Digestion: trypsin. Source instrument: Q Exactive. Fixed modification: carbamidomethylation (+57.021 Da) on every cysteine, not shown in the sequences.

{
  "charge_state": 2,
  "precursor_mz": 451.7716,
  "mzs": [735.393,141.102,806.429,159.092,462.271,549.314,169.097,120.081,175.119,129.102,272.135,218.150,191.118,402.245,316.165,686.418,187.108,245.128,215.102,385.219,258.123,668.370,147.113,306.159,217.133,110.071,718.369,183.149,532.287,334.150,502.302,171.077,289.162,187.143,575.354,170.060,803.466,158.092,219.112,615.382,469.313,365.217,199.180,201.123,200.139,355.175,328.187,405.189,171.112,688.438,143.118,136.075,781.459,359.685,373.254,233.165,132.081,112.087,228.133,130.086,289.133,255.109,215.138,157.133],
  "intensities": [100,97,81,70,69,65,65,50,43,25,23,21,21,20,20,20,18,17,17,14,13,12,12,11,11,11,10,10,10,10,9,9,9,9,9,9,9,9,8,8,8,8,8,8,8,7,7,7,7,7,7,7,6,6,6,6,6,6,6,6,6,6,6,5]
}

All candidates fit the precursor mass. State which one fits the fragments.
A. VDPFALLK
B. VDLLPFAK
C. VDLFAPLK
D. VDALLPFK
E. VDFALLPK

The peptide is VDLLPFAK (B).

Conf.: firm, 99%
Assignments: {"y1": 147.113, "y2": 218.150, "y3": 365.217, "y4": 462.271, "y5": 575.354, "y6": 688.438, "y7": 803.466, "b2": 215.102, "b3": 328.187, "y1-H2O": 129.102, "y1-NH3": 130.086, "y2-H2O": 200.139, "y2-NH3": 201.123, "a2": 187.108, "imm. F": 120.081}